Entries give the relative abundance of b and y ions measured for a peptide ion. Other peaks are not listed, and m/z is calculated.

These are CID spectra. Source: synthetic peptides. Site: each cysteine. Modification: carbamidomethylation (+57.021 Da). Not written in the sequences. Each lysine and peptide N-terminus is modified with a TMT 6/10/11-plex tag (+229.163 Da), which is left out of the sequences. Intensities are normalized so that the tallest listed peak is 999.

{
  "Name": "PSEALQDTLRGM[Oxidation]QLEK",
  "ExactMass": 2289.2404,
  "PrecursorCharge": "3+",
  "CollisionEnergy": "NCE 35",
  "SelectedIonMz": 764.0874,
  "masses": [376.2757, 660.8790, 670.8722, 699.3829, 718.3925, 727.4188, 746.4610, 957.9933, 970.5043],
  "heights": [333, 999, 166, 166, 166, 166, 500, 166, 500],
  "assignment": ["y1", "y9^2", "b10^2", "b11^2", "y10^2", "b5", "y4", "b15^2", "b7"]
}

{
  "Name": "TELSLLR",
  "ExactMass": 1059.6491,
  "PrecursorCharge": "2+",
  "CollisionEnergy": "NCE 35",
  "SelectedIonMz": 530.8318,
  "masses": [175.1190, 288.2030, 331.2179, 401.2871, 460.2605, 488.3191, 573.3445, 601.4032, 660.3766, 730.4457, 773.4606, 886.5447],
  "heights": [460, 50, 90, 60, 559, 80, 140, 609, 370, 180, 999, 789],
  "assignment": ["y1", "y2", "b1", "y3", "b2", "y4", "b3", "y5", "b4", "y6", "b5", "b6"]
}

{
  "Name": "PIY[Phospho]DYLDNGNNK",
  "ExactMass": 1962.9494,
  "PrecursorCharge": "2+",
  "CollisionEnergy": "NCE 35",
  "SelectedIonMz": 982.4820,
  "masses": [376.2757, 440.3070, 490.3187, 502.2721, 604.3616, 641.3173, 661.3831, 683.3367, 762.8321, 775.4260, 798.3636, 819.3741, 890.4529, 961.4269, 1003.5370, 1074.5110, 1166.6003, 1189.5380, 1281.6273, 1303.5809, 1360.6024, 1474.6453, 1524.6569, 1588.6882, 1637.7410],
  "heights": [320, 70, 90, 90, 100, 60, 450, 130, 70, 639, 759, 90, 270, 999, 110, 220, 420, 719, 50, 80, 20, 110, 50, 100, 70],
  "assignment": ["y1", "b2", "y2", "y7^2", "y3", "y9^2", "y4", "b3", "y10^2", "y5", "b4", "y11^2", "y6", "b5", "y7", "b6", "y8", "b7", "y9", "b8", "b9", "b10", "y10", "b11", "y11"]
}

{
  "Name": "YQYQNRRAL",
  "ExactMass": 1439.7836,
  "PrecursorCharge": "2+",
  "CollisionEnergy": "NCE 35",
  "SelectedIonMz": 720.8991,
  "masses": [359.2401, 393.2336, 515.3412, 521.2921, 524.7859, 541.7827, 619.8333, 629.3842, 655.3518, 684.3555, 757.4427, 812.4140, 920.5061, 926.4570, 1048.5647, 1082.5581],
  "heights": [120, 150, 70, 160, 40, 100, 519, 120, 999, 120, 20, 140, 40, 160, 50, 140],
  "assignment": ["y3", "b1", "y4", "b2", "y8^2", "b6^2", "b7^2", "y5", "b8^2", "b3", "y6", "b4", "y7", "b5", "y8", "b6"]
}

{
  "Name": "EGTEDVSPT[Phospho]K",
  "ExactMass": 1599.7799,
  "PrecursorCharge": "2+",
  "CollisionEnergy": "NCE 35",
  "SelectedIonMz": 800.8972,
  "masses": [359.2128, 376.2757, 416.2343, 420.7251, 517.2819, 557.2897, 621.7944, 646.3245, 654.3425, 741.3745, 761.3515, 840.4429, 860.4199, 947.4519, 955.4699, 1044.5046, 1084.5125, 1225.5187, 1242.5817],
  "heights": [60, 440, 30, 30, 40, 110, 10, 130, 160, 130, 999, 190, 190, 310, 60, 40, 10, 30, 40],
  "assignment": ["b1", "y1", "b2", "y5^2", "b3", "y2", "y9^2", "b4", "y3", "y4", "b5", "y5", "b6", "b7", "y6", "b8", "y7", "b9", "y9"]
}

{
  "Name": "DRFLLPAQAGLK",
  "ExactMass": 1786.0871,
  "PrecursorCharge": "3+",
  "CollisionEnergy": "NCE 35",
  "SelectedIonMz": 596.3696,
  "masses": [251.1528, 324.6870, 345.1971, 373.2421, 376.2757, 381.2290, 437.7710, 457.2870, 486.2974, 489.3598, 501.2982, 513.8291, 521.8160, 546.3813, 585.8453, 617.4184, 621.3638, 649.8746, 706.4166, 721.9559, 745.4769, 761.4507, 816.5141, 874.5348, 913.5668, 1026.6509, 1042.6246, 1170.6832, 1298.7418],
  "heights": [60, 50, 70, 30, 529, 150, 340, 140, 330, 260, 20, 50, 490, 939, 450, 759, 999, 649, 140, 120, 200, 80, 789, 380, 180, 30, 140, 40, 10],
  "assignment": ["b2^2", "b3^2", "b1", "y5^2", "y1", "b4^2", "b5^2", "y7^2", "b6^2", "y2", "b2", "y8^2", "b7^2", "y3", "b8^2", "y4", "b9^2", "b10^2", "b11^2", "y11^2", "y5", "b4", "y6", "b5", "y7", "y8", "b7", "b8", "b10"]
}

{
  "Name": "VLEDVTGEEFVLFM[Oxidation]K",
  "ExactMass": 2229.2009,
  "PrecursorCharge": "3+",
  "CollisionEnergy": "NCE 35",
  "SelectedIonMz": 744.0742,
  "masses": [329.2386, 335.6934, 376.2757, 392.2354, 442.3227, 515.3038, 523.3112, 571.3653, 579.8251, 644.3464, 670.3796, 672.8572, 686.3922, 723.3810, 783.4636, 785.4606, 830.4287, 882.5320, 886.5083, 894.9500, 943.5298, 1029.6005, 1072.5724, 1158.6431, 1201.6150, 1348.6833, 1447.7518, 1560.8358],
  "heights": [23, 93, 441, 105, 81, 58, 685, 23, 35, 46, 999, 81, 46, 627, 523, 244, 12, 128, 70, 12, 46, 58, 58, 12, 186, 70, 128, 70],
  "assignment": ["b1", "y3^2", "y1", "y4^2", "b2", "y6^2", "y2", "b3", "y7^2", "y8^2", "y3", "y9^2", "b4", "y10^2", "y4", "b5", "y12^2", "y5", "b6", "y13^2", "b7", "y6", "b8", "y7", "b9", "b10", "b11", "b12"]
}

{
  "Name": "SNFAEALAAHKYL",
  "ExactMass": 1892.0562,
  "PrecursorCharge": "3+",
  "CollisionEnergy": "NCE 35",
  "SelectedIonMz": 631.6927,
  "masses": [295.1652, 395.2447, 431.2452, 466.2818, 522.8238, 558.3423, 578.3136, 621.3275, 649.3507, 652.4232, 658.3822, 731.9164, 778.3933, 788.9379, 789.4821, 799.9564, 849.4304, 860.5192, 931.5563, 962.5145, 1033.5516, 1044.6404, 1104.5887],
  "heights": [24, 512, 268, 171, 122, 146, 682, 292, 146, 878, 49, 24, 585, 73, 878, 24, 999, 536, 341, 219, 317, 49, 512],
  "assignment": ["y2", "y4^2", "b2", "y6^2", "y7^2", "y8^2", "b3", "b10^2", "b4", "y3", "y10^2", "y11^2", "b5", "y12^2", "y4", "b11^2", "b6", "y5", "y6", "b7", "b8", "y7", "b9"]
}

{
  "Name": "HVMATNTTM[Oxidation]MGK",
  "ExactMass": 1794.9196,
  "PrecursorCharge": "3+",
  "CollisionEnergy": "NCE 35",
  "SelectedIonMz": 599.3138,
  "masses": [282.6725, 334.6912, 356.1902, 367.2291, 376.2757, 385.2151, 406.7140, 433.2972, 442.2365, 457.2379, 466.2975, 492.7603, 514.2593, 543.2842, 564.3377, 616.8019, 665.8220, 668.3751, 682.3221, 710.8329, 711.3731, 769.4228, 812.4208, 883.4658, 913.4684, 984.5134, 1085.5610],
  "heights": [22, 22, 189, 11, 222, 200, 222, 999, 89, 78, 44, 178, 55, 211, 655, 577, 33, 144, 611, 144, 466, 155, 266, 122, 22, 78, 55],
  "assignment": ["y3^2", "b4^2", "y4^2", "b1", "y1", "b5^2", "y5^2", "y2", "b6^2", "y6^2", "b2", "b7^2", "y7^2", "b8^2", "y3", "b9^2", "y10^2", "b4", "b10^2", "b11^2", "y4", "b5", "y5", "b6", "y6", "b7", "b8"]
}

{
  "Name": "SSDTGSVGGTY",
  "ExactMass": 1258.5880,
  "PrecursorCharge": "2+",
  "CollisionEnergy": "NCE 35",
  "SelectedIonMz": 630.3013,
  "masses": [283.1288, 340.1503, 397.1718, 496.2402, 519.2612, 583.2722, 640.2937, 677.3303, 741.3414, 764.3624, 863.4308, 920.4523, 977.4737, 1078.5214],
  "heights": [143, 71, 214, 285, 107, 36, 71, 107, 36, 321, 999, 285, 285, 107],
  "assignment": ["y2", "y3", "y4", "y5", "b3", "y6", "y7", "b5", "y8", "b6", "b7", "b8", "b9", "b10"]
}

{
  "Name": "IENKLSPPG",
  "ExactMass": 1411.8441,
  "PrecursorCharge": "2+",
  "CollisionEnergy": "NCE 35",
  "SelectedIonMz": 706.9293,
  "masses": [270.1448, 343.2543, 357.1768, 472.2969, 528.8445, 572.3605, 586.3398, 620.8869, 669.4133, 827.5188, 941.5618, 943.5977, 1056.6818, 1070.6044, 1143.7137],
  "heights": [240, 40, 20, 190, 270, 999, 20, 90, 20, 20, 50, 40, 90, 40, 440],
  "assignment": ["y3", "b1", "y4", "b2", "b5^2", "b6^2", "b3", "b7^2", "b8^2", "y6", "y7", "b4", "b5", "y8", "b6"]
}

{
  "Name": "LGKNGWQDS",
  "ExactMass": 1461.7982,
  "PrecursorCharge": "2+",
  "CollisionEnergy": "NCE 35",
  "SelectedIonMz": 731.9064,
  "masses": [343.2543, 349.1354, 400.2757, 436.2919, 464.8026, 535.2147, 557.8423, 621.8716, 679.3851, 706.2791, 757.5336, 871.5765, 928.5980, 1114.6774, 1120.5585],
  "heights": [40, 10, 10, 50, 50, 20, 110, 310, 999, 10, 20, 20, 10, 20, 70],
  "assignment": ["b1", "y3", "b2", "b4^2", "b5^2", "y4", "b6^2", "b7^2", "b8^2", "y6", "b3", "b4", "b5", "b6", "y8"]
}

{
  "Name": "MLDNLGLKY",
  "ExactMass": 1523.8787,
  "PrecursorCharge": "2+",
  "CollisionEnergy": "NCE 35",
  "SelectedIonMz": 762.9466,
  "masses": [361.2107, 474.2948, 539.3391, 589.3217, 652.4232, 672.4097, 703.3646, 709.4446, 816.4487, 822.5287, 873.4702, 936.5716, 986.5542, 1051.5985, 1164.6826],
  "heights": [170, 120, 210, 999, 80, 819, 190, 380, 200, 130, 130, 959, 160, 220, 230],
  "assignment": ["b1", "b2", "y2", "b3", "y3", "b8^2", "b4", "y4", "b5", "y5", "b6", "y6", "b7", "y7", "y8"]
}

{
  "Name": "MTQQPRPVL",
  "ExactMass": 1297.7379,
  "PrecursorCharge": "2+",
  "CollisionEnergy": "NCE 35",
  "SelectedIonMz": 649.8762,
  "masses": [231.1703, 328.2231, 361.2107, 462.2584, 484.3242, 486.2683, 534.7947, 581.3770, 584.3289, 590.3170, 709.4355, 718.3755, 815.4283, 837.4941, 938.5418, 971.5294],
  "heights": [20, 90, 190, 100, 20, 999, 50, 310, 290, 230, 90, 729, 30, 130, 410, 60],
  "assignment": ["y2", "y3", "b1", "b2", "y4", "b6^2", "b7^2", "y5", "b8^2", "b3", "y6", "b4", "b5", "y7", "y8", "b6"]
}